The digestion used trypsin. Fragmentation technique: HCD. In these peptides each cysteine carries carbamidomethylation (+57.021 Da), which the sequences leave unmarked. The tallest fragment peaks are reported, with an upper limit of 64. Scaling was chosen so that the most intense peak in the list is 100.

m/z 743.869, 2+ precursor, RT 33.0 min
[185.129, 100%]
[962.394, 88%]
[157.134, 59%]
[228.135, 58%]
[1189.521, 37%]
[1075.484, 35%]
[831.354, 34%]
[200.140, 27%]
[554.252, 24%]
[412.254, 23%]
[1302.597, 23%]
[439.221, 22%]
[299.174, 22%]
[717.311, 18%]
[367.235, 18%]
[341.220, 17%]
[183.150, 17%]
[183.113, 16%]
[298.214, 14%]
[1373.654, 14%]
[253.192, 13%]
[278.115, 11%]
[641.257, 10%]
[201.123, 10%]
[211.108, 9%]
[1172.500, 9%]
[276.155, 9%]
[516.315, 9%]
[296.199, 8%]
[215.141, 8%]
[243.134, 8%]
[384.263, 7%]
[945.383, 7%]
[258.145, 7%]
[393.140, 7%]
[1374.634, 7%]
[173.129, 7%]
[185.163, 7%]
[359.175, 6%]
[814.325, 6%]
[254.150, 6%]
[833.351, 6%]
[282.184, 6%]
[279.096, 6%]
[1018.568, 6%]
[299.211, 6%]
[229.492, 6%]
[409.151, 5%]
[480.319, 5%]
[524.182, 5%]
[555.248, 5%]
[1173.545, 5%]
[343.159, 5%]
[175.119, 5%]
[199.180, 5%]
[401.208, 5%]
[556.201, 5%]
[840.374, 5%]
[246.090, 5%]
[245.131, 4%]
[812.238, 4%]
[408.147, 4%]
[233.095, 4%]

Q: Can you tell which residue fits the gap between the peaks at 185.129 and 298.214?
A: Subtraction gives 113.085, which matches the residue mass of leucine or isoleucine (L/I) (113.084).

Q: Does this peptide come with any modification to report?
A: No, none to report.

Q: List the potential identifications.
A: IALNIMNYDYEK (prob. 99%)

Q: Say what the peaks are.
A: 157.134 (a2), 185.129 (b2), 200.140 (internal-LN-CO), 228.135 (internal-LN), 245.131 (internal-IM), 246.090 (internal-MN), 258.145 (y2-H2O), 276.155 (y2), 278.115 (internal-NY), 279.096 (internal-YD), 298.214 (b3), 299.174 (internal-ALN), 341.220 (internal-LNI), 359.175 (internal-NIM), 384.263 (a4), 393.140 (internal-NYD), 412.254 (b4), 439.221 (y3), 524.182 (internal-MNYD), 554.252 (y4), 556.201 (internal-NYDY), 717.311 (y5), 814.325 (y6-NH3), 831.354 (y6), 945.383 (y7-NH3), 962.394 (y7), 1075.484 (y8), 1172.500 (y9-NH3), 1189.521 (y9), 1302.597 (y10), 1373.654 (y11)

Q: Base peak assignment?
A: Identity of m/z 185.129: b2 - the first 2 residues (IA), charge 1+.

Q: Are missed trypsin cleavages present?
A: No missed cleavages.

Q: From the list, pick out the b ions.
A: b2, b3 and b4.